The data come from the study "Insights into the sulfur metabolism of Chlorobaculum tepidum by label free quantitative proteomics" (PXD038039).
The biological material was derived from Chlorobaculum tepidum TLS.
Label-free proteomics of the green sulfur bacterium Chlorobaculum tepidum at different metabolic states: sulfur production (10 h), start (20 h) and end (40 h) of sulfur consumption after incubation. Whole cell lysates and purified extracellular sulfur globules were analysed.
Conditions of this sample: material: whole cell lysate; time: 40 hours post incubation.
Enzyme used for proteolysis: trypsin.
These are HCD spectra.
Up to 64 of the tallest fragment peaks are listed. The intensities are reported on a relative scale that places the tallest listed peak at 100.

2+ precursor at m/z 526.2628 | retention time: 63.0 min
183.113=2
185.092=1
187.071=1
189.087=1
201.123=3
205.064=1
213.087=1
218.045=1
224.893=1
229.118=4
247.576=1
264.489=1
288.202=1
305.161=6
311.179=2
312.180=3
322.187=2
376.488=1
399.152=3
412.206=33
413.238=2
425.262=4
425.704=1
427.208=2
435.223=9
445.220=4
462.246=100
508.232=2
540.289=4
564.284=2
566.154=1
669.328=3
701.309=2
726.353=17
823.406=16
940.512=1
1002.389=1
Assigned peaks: [(312.180, "y2"), (425.262, "y3"), (540.289, "y4"), (669.328, "y5"), (726.353, "y6"), (823.406, "y7"), (412.206, "y7^2"), (229.118, "b2"), (201.123, "a2"), (399.152, "internal DPGE")]
Best candidate: IDPGEDLHR
ID confidence: firm
Close rivals: nothing close
Modifications: none
Monoisotopic mass: 1050.5094 Da
Precursor mass error: +1.5 ppm
Intensity explained: 37%
Taxon: Chlorobaculum tepidum